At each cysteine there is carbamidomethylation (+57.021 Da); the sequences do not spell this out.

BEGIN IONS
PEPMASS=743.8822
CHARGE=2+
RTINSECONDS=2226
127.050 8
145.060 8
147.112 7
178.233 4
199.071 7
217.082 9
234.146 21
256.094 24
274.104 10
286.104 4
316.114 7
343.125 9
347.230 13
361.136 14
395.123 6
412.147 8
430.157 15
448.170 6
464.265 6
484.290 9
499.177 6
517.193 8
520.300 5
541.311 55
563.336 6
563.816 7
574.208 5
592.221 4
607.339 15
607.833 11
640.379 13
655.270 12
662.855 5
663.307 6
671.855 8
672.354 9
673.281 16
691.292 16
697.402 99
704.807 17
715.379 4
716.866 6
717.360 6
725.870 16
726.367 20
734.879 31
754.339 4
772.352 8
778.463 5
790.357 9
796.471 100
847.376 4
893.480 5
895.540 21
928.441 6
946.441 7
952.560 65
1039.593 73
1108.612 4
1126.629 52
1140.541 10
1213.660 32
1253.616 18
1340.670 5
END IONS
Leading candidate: GSESSSGVVGVGHLSK
Estimated probability: 0.99
Calculated monoisotopic mass: 1485.7423 Da
Precursor error: +5.0 ppm
Matched intensity: 85%
Bonds covered: 14 of 15
Source protein: Receptor-type tyrosine-protein phosphatase-like N (Ptprn, Q60673)
Protein positions: 222-237
Protein's organism: Mus musculus
Order not shown by the fragments: G1-S2
Peak assignments:
796.471: y8
697.402: y7
1039.593: y11
952.560: y10
541.311: y5
1126.629: y12
1213.660: y13
734.879: prec-H2O(2+)
256.094: b3-H2O
895.540: y9
234.146: y2
1253.616: b14
691.292: b8
673.281: b8-H2O
607.339: y13(2+)
430.157: b5-H2O
361.136: b4
347.230: y3
640.379: y6
274.104: b3
1140.541: b13
790.357: b9
217.082: int. SE
484.290: y4
343.125: b4-H2O
672.354: y14(2+)+i
772.352: b9-H2O
145.060: b2
127.050: b2-H2O
671.855: y14(2+)
517.193: b6-H2O
563.816: y12(2+)
946.441: b11
199.071: int. SE-H2O
147.112: y1
448.170: b5
928.441: b11-H2O
662.855: y14-H2O(2+)
574.208: b7-H2O
520.300: y11(2+)
778.463: y8-H2O
592.221: b7
847.376: b10
1108.612: y12-H2O

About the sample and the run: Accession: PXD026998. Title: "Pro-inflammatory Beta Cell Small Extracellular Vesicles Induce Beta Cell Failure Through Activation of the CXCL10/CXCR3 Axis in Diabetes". The biological material was derived from Mus musculus. The study examines how small extracellular vesicles released by pancreatic beta cells exposed to pro-inflammatory cytokines affect beta-cell function and islet inflammation. Proteomics compared small EVs from cytokine-treated and untreated MIN6 mouse beta cells. Sample conditions: strain: MIN6; material: small extracellular vesicles from beta cells. Cleaved with trypsin. Tandem mass spectra were obtained on Orbitrap Fusion Lumos by means of HCD fragmentation.